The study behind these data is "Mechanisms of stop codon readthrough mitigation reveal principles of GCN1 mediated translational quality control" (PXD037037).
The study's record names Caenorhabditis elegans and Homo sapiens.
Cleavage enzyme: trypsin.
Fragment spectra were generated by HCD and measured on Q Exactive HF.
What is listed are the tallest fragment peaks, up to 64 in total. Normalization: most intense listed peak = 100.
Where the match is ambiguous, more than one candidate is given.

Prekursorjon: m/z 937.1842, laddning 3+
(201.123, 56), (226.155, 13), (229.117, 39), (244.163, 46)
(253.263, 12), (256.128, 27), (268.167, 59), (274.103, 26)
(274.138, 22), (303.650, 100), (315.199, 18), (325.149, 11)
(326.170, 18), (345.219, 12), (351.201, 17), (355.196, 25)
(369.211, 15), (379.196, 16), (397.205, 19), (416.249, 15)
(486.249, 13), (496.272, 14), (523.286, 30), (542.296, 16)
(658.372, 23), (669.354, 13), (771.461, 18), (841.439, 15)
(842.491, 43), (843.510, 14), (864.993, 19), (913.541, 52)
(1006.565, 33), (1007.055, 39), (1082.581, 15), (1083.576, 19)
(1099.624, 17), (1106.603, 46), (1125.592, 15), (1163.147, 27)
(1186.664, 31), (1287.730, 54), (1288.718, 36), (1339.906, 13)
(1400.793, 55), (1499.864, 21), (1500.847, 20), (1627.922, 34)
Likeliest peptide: VEPAVSSVVNSIQVLTSK[Carboxymethyl]AAILETAPK
P(correct): 75%
Could also be: something else (25%)
Neutral mass: 2808.531 Da
What each peak is: 268.167 [internal-PAV] | 201.123 [a2] | 1400.793 [y13] | 1287.730 [y12] | 913.541 [y9] | 244.163 [y2] | 842.491 [y8] | 229.117 [b2] | 1627.922 [y15] | 1186.664 [y11] | 256.128 [internal-SK[Carboxymethyl]-H2O] | 355.196 [internal-PAVS] | 658.372 [y6] | 274.138 [internal-SK[Carboxymethyl]] | 1499.864 [y14] | 397.205 [b4] | 771.461 [y7] | 326.170 [b3] | 315.199 [y3] | 1099.624 [y10] | 379.196 [b4-H2O] | 369.211 [a4] | 416.249 [y4] | 496.272 [b5] | 226.155 [y2-H2O]